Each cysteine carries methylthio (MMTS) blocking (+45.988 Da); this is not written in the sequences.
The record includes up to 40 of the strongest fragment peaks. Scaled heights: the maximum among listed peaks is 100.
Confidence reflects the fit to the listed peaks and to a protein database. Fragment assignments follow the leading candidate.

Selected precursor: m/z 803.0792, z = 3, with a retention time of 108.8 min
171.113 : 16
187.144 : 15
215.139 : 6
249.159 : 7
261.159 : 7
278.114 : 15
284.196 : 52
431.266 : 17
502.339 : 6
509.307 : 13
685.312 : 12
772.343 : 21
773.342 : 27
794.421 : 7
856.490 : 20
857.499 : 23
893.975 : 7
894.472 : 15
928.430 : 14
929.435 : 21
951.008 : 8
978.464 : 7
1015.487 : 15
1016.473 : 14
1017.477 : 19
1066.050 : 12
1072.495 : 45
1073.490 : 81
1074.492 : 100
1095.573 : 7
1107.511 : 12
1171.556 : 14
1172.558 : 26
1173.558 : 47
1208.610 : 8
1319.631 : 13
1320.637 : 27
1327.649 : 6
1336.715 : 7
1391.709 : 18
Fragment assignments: 509.31 (y4), 1208.61 (y10), 1336.72 (y11 +K), 893.98 (y15++), 278.11 (b3 +GGY), 894.47 (y15++ iso1)
Proposed sequence: GGYTEIAELHKNDELLDSFKK
Conf.: probable
Monoisotopic mass: 2406.2067 Da | Error: +3.8 ppm | Cleavages seen: 5 of 20 | Source protein: Monothiol glutaredoxin-7 (GRX7, P38068) | Residues: 166-186 | Species: Saccharomyces cerevisiae | Neutral mass: 2406.216 Da | Residues the ladder does not order: G1-Y3, T4-I6, A7-H10, N12-D17, S18-K21

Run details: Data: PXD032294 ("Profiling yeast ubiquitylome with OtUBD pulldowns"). Sample: Saccharomyces cerevisiae. Conditions of this sample: material: whole cell lysate, affinity pulldown eluate; medium: YPD; time: mid-exponential phase. The enzyme used for digestion was trypsin. Instrument used: Q Exactive.